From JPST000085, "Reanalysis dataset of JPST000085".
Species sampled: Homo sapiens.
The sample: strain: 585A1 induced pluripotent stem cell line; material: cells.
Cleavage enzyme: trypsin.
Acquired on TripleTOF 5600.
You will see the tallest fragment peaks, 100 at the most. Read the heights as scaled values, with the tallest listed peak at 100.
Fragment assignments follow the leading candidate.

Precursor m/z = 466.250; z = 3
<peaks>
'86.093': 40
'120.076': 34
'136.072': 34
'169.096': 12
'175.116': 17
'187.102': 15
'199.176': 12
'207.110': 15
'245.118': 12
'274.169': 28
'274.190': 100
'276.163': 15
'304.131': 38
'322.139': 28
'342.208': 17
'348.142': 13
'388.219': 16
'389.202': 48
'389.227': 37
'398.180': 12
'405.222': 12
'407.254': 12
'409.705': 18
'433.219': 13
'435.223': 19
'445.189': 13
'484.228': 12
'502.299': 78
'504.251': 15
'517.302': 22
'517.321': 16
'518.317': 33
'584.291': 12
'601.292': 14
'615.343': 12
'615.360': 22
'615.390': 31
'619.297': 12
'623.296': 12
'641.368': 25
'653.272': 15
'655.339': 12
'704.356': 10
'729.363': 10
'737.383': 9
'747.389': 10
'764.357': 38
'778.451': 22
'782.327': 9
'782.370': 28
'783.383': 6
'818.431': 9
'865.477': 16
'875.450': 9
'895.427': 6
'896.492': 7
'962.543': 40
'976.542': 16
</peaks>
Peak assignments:
175.116,y1
274.190,y2
304.131,b3-H2O
322.139,b3
435.223,b4
502.299,y4
601.292,b6-H2O
615.390,y5
619.297,b6
764.357,b7-H2O
778.451,y6
782.370,b7
865.477,y7
962.543,y8
Candidates:
  SSFLPSYIIDVR 0.99
Formula: C65H101N15O19
Monoisotopic mass: 1395.7398 Da
Matched intensity: 39%
Backbone bonds with an ion: 8 of 11
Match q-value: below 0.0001
Protein match: Cleavage and polyadenylation specificity factor subunit 1 (CPSF1, Q10570)
Organism: Homo sapiens
Measured neutral mass: 1395.728 Da
Stretches of unproven order: S1-F3, I9-D10